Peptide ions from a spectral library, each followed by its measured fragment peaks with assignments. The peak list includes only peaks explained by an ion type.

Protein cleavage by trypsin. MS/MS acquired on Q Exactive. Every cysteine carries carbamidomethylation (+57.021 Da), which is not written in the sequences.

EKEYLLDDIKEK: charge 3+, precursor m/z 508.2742
102.056:4 <a1>,
129.103:100 <y1-H2O>,
130.087:13 <y1-NH3>,
136.076:28 <immonium Y>,
147.113:19 <y1>,
185.092:4 <b3-H2O^2>,
240.135:25 <b2-H2O>,
258.145:17 <b2>,
259.172:4 <y4^2>,
276.157:9 <y2>,
344.146:10 <int(LDD)>,
353.218:6 <int(IKE-H2O)>,
369.176:8 <b3-H2O>,
371.229:5 <int(IKE)>,
387.185:7 <b3>,
404.251:14 <y3>,
517.336:8 <y4>,
532.245:10 <b4-H2O>,
632.361:6 <y5>,
645.322:5 <b5-H2O>,
747.388:20 <y6>,
860.468:9 <y7>
Assignment confidence: almost certain

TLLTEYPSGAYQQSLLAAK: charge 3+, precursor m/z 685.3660
101.070:15 <immonium Q>,
129.102:14 <y1-H2O>,
130.087:10 <y1-NH3>,
136.076:100 <immonium Y>,
147.113:19 <y1>,
157.098:6 <int(PS-CO)>,
157.134:8 <int(LA-CO)>,
167.082:5 <int(PS-H2O)>,
185.092:7 <int(PS)>,
185.128:7 <int(LA)>,
187.144:79 <a2>,
197.129:13 <b2-H2O>,
201.124:7 <y2-NH3>,
203.103:4 <int(TE-CO)>,
207.113:7 <int(AY-CO)>,
213.087:13 <int(TE-H2O)>,
215.139:43 <b2>,
216.098:7 <int(QS)>,
218.150:15 <y2>,
224.102:5 <int(PSG-H2O)>,
231.097:7 <int(TE)>,
235.108:11 <int(AY)>,
242.114:6 <int(PSG)>,
289.187:17 <y3>,
292.129:9 <int(YQ)>,
313.151:11 <int(PSGA)>,
328.224:6 <b3>,
402.274:13 <y4>,
420.750:6 <y8-H2O^2>,
476.214:4 <int(PSGAY)>,
515.351:5 <y5>,
602.385:16 <y6>,
713.420:6 <y7-NH3>,
730.448:13 <y7>,
841.472:13 <y8-NH3>,
858.503:6 <y8>
Assignment confidence: almost certain

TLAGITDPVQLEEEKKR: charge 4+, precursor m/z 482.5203
101.071:24 <immonium Q>,
102.056:17 <immonium E>,
129.066:9 <int(AG)>,
143.118:23 <int(GI-CO)>,
157.135:5 <int(LA-CO)>,
171.113:15 <int(GI)>,
175.120:34 <y1>,
185.129:10 <int(LA)>,
187.145:100 <a2>,
197.129:35 <b2-H2O>,
214.155:15 <int(QL-CO)>,
215.140:38 <b2>,
242.150:9 <int(QL)>,
259.093:4 <int(EE)>,
303.215:11 <y2>,
315.203:81 <a4>,
325.188:30 <b4-H2O>,
336.197:6 <y5-H2O^2>,
343.198:14 <b4>,
431.310:13 <y3>,
438.270:5 <b5-H2O>,
521.290:26 <y8-H2O^2>,
530.296:8 <y8^2>,
560.352:13 <y4>,
654.348:5 <b7-H2O>,
672.366:6 <b7>,
689.402:24 <y5>,
800.433:4 <y6-H2O>,
818.441:38 <y6>,
931.526:50 <y7>,
1041.563:5 <y8-H2O>,
1042.566:87 <y8-NH3>,
1059.581:22 <y8>,
1158.649:18 <y9>,
1255.708:38 <y10>
Assignment confidence: almost certain

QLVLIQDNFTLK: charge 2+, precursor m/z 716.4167
101.071:36 <a1>,
120.081:92 <immonium F>,
129.103:79 <y1-H2O>,
130.087:38 <y1-NH3>,
147.113:60 <y1>,
185.165:23 <int(LV-CO)>,
187.145:7 <int(TL-CO)>,
197.129:67 <int(TL-H2O)>,
213.161:13 <int(LV)>,
214.156:100 <a2>,
215.139:13 <int(TL)>,
224.140:46 <b2-H2O>,
225.123:9 <b2-NH3>,
230.076:7 <int(DN)>,
242.150:63 <b2>,
242.185:7 <y2-H2O>,
244.092:10 <int(QD)>,
262.120:9 <int(NF)>,
323.208:22 <b3-H2O>,
324.192:22 <b3-NH3>,
341.219:48 <b3>,
358.135:8 <int(QDN)>,
361.245:13 <y3>,
436.294:9 <b4-H2O>,
508.312:8 <y4>,
622.361:8 <y5>,
848.414:7 <y7-NH3>,
865.440:28 <y7>,
978.515:20 <y8>,
1091.606:31 <y9>
Assignment confidence: almost certain

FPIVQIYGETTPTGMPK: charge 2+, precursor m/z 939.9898
120.081:53 <immonium F>,
129.103:36 <y1-H2O>,
136.076:17 <immonium Y>,
147.114:12 <y1>,
183.149:58 <int(PI-CO)>,
199.108:17 <int(TP)>,
211.144:61 <int(PI)>,
217.134:45 <a2>,
228.135:10 <int(VQ)>,
244.166:68 <y2>,
245.129:72 <b2>,
256.130:12 <int(PTG)>,
310.215:17 <int(PIV)>,
341.218:12 <int(IVQ)>,
358.213:38 <b3>,
387.171:12 <int(PTGM)>,
429.289:13 <a4>,
438.270:17 <int(PIVQ)>,
457.279:14 <b4>,
630.330:100 <y6>,
1181.539:44 <y11>,
1294.617:24 <y12>
Assignment confidence: almost certain